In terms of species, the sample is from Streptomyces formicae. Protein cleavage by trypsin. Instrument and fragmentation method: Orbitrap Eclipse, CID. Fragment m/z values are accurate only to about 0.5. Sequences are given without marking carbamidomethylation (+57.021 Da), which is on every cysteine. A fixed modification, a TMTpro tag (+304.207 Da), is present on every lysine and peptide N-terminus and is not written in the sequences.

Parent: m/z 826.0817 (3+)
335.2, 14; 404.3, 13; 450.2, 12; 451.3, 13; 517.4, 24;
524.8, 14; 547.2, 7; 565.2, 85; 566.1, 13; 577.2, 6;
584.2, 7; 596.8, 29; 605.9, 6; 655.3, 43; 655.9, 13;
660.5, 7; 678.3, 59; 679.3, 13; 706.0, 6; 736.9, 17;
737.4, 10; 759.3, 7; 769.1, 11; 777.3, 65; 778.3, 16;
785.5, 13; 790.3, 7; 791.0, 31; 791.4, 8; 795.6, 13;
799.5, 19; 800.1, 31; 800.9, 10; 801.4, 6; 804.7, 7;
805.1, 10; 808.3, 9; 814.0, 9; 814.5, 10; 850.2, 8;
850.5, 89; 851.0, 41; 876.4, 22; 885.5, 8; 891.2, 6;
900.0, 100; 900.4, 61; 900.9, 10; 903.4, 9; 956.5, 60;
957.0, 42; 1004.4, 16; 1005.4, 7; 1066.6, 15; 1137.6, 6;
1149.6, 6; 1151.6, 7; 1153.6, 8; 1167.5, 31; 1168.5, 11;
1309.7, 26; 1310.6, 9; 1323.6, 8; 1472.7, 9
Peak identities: 335.2 (y2) | 450.2 (y3) | 565.2 (y4) | 678.3 (y5) | 777.3 (y6) | 876.4 (y7) | 1004.4 (y8) | 1167.5 (y9) | 584.2 (y9++) | 1323.6 (y11) | 706.0 (y12++) | 404.3 (b1) | 517.4 (b2) | 903.4 (b6) | 1066.6 (b7) | 1153.6 (b8) | 605.9 (b9++) | 1309.7 (b10) | 655.3 (b10++) | 1472.7 (b11) | 736.9 (b11++) | 801.4 (b12++) | 850.5 (b13++) | 900.0 (b14++) | 956.5 (b15++) | 1151.6 (b18++) | 547.2 (y4-H2O) | 759.3 (y6-H2O) | 1149.6 (y9-H2O) | 885.5 (b6-H2O) | 596.8 (b9-H2O++) | 566.1 (y4 13C) | 679.3 (y5 13C) | 778.3 (y6 13C) | 1005.4 (y8 13C) | 1168.5 (y9 13C) | 1310.6 (b10 13C)
First choice: VLPDSSYSGVYQVVLDDCR
How sure: 99%
PTMs: only the fixed ones
Error: -1.8 ppm
Explained intensity: 67%
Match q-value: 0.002
Protein: Isocitrate dehydrogenase [NADP] (KY5_1371c, A0A291Q3V9)
Residues: 374-392
Protein's organism: Streptomyces formicae
Termini: one end was not made by the enzyme